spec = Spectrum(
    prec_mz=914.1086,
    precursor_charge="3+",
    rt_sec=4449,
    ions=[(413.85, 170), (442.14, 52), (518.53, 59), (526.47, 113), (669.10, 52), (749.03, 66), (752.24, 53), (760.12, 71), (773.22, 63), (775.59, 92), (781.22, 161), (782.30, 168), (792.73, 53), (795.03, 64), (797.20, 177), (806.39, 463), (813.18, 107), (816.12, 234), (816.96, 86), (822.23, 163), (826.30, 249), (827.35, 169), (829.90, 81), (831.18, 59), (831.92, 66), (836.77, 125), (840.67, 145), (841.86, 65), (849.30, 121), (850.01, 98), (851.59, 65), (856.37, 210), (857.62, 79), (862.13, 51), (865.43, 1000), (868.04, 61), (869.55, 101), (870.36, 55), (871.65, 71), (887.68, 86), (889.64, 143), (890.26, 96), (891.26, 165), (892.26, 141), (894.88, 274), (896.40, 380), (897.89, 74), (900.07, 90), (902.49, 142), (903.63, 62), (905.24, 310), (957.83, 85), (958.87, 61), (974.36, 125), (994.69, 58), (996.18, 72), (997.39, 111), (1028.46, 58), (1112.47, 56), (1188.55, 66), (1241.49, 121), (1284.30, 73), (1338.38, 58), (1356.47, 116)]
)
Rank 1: (+42.01)-AMNY(+79.97)SAK(+229.16)DEVDGGPAGPPGGAAK(+229.16), 45%; or (+42.01)-AMNYS(+79.97)AK(+229.16)DEVDGGPAGPPGGAAK(+229.16), 45%
Same sequence; the site is what is uncertain.
Protein match: Cell cycle control protein 50A (Tmem30a, Q8VEK0) | Organism: Mus musculus
Peak identities, assuming the first: 413.85 y7²⁺ | 518.53 y3 | 526.47 y10²⁺ | 760.12 b6 | 826.30 y7 | 827.35 y7 13C | 865.43 y8-H2O | 957.83 b16²⁺ | 997.39 b17-H2O²⁺

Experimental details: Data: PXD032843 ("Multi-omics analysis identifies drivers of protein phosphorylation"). Origin (species): Mus musculus. Sample conditions: strain: Collaborative Cross strains (mixed in multiplex); material: liver; treatment: fasted 6 hours; extract: Fe-NTA phosphopeptide enrichment; multiplexed samples: male and female mice of 58 Collaborative Cross strains plus pooled reference. For digestion, trypsin was used. Spectra were acquired by CID fragmentation. MS2 resolution: low (0.5 m/z tolerance).